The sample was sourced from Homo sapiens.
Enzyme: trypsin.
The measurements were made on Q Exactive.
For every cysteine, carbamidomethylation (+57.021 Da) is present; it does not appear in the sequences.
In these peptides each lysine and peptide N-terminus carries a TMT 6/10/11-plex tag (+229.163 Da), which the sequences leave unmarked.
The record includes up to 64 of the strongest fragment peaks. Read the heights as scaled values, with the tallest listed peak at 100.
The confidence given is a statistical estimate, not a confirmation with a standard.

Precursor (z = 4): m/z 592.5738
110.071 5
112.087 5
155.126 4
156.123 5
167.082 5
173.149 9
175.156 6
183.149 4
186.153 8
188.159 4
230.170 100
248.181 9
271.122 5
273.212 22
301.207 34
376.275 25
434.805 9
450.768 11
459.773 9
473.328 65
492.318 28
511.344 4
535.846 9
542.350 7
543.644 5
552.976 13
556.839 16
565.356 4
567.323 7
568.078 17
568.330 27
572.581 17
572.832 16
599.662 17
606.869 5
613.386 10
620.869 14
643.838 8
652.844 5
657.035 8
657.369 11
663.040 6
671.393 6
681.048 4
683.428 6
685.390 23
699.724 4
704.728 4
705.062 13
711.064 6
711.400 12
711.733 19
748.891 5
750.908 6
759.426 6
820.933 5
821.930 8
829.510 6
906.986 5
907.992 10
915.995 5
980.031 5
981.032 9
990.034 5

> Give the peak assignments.
376.275 [y1 +K] | 473.328 [y2 +P] | 301.207 [b1 +A] | 511.344 [b3 +PL] | 434.805 [b4^2 +K] | 492.318 [b5^2 +D] | 556.839 [b6^2 +E] | 620.869 [b7^2 +Q] | 685.390 [b8^2 +E] | 750.908 [b9^2 +M] | 552.976 [b10^3 +R] | 542.350 [y3-98] | 613.386 [y4-98] | 450.768 [y6-98^2] | 643.838 [y9-98^2] | 273.212 [a1] | 568.078 [parent-98^4] | 683.428 [internal PLKD] | 112.087 [R-17 immonium] | 230.170 [intact tag] | 568.330 [parent-98^4 13C]

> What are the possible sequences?
APLKDEQEMRAS(+79.97)PK
Posterior probability: 99%
Other candidates: nothing close

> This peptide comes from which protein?
E3 ubiquitin-protein ligase MYCBP2 (MYCBP2, O75592), residues 2974 to 2987.